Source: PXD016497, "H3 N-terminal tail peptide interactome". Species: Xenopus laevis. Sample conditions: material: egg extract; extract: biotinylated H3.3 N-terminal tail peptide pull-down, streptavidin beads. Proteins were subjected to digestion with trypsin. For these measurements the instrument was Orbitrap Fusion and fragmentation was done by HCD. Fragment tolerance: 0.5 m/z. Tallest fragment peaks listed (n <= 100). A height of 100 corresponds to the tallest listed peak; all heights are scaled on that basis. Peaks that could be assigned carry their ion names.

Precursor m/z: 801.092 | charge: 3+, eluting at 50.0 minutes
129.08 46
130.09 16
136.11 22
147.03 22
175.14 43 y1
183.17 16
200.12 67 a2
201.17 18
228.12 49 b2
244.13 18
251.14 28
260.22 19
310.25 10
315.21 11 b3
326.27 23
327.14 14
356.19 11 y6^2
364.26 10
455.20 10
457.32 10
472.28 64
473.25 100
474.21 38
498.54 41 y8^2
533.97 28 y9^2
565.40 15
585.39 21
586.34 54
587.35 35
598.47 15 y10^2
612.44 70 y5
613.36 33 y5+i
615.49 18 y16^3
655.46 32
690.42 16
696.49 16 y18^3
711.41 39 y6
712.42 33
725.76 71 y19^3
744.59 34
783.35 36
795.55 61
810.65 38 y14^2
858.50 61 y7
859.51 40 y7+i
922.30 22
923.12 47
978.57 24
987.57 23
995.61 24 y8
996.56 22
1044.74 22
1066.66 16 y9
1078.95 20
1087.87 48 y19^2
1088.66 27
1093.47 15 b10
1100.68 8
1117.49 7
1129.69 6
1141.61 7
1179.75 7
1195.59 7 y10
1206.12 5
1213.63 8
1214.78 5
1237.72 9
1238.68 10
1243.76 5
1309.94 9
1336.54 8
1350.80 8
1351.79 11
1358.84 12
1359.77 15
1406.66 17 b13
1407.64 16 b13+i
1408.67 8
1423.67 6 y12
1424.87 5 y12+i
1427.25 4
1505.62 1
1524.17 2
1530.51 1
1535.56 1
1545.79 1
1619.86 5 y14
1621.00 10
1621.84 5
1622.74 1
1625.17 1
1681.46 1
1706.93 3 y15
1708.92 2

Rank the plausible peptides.
NISNEHSPVDLEAHFVPLVKR (confident, 99%)

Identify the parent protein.
Uncharacterized protein (XELAEV_18035488mg, A0A974CG04), residues 186 to 206 (other genes whose proteins hold it: 1).

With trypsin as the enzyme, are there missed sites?
Missed after K20; count 1.

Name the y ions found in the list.
y1, y5, y6, y7, y8, y9, y10, y12, y14, y15, y16, y18 and y19.

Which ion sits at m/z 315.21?
The identity of the m/z 315.21 peak is b3: the first 3 residues (NIS), charge 1+.